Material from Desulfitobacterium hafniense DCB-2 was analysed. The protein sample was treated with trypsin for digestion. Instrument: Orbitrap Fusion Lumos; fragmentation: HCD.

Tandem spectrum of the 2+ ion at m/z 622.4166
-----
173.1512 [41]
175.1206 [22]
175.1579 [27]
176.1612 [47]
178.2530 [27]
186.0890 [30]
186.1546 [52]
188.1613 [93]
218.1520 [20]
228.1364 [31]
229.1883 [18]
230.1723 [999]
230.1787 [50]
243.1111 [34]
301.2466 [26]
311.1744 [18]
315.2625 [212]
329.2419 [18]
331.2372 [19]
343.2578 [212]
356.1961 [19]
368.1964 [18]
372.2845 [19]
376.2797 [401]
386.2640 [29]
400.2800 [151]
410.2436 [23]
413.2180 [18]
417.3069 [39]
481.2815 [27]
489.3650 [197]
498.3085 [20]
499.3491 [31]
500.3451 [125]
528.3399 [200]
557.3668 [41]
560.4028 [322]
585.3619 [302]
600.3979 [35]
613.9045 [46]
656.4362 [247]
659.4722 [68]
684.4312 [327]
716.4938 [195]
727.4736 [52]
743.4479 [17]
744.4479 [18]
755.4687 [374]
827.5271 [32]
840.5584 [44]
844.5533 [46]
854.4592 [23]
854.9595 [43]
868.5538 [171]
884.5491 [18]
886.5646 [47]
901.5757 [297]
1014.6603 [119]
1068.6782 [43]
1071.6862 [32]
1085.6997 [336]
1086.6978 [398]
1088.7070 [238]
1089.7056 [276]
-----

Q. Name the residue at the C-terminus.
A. Lysine, i.e. K.

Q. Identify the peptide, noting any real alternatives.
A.
* (tmt)-LGQGVAIK(tmt), confident, 99%

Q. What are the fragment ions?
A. 230.1723 is whole tag, 376.2797 is y1, 755.4687 is b6, 684.4312 is b5, 560.4028 is y3, 585.3619 is b4, 901.5757 is y7, 656.4362 is a5, 343.2578 is b1, 315.2625 is a1, 528.3399 is b3, 489.3650 is y2, 716.4938 is y5, 868.5538 is b7, 400.2800 is b2, 500.3451 is a3, 659.4722 is y4, 727.4736 is a6, 613.9045 is p-NH3²⁺, 844.5533 is y6, 840.5584 is a7, 557.3668 is a4, 243.1111 is int GQG, 827.5271 is y6-NH3, 228.1364 is int GVA, 186.0890 is int GQ, 356.1961 is int QGVA, 372.2845 is a2, 884.5491 is y7-NH3